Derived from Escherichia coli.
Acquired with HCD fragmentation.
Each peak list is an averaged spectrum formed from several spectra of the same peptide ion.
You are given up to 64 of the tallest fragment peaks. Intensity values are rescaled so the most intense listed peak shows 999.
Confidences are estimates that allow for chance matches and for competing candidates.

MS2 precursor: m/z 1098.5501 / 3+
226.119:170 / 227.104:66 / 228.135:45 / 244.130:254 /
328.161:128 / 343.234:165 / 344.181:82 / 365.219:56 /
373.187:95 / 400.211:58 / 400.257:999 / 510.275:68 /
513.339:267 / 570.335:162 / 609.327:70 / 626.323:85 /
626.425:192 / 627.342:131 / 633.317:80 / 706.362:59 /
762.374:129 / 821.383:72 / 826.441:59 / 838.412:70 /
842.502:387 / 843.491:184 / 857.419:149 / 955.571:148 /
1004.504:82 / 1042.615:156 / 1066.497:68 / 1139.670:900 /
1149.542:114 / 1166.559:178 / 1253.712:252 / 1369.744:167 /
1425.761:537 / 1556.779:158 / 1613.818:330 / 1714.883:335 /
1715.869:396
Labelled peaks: 343.234 -> y3, 400.257 -> y4, 513.339 -> y5, 626.425 -> y6, 842.502 -> y8, 1042.615 -> y10, 1139.670 -> y11, 570.335 -> y11^2, 1253.712 -> y12, 1425.761 -> y14, 244.130 -> b3, 1166.559 -> b12, 857.419 -> y17-17^2, 226.119 -> b3-18, 373.187 -> b4-18, 821.383 -> b8-18, 228.135 -> int(QV), 328.161 -> int(VGGN), 627.342 -> int(PSLSEL)
Suggested sequence: GVSFFN(deam)SVGGNVVAQVTGM(ox)GDNPSLSELIGPVK (45%); or GVSFFNSVGGN(deam)VVAQVTGM(ox)GDNPSLSELIGPVK (45%)
Source protein: ATP synthase gamma chain (atpG, P0ABA6)
Residues: 122-154
Organism: Escherichia coli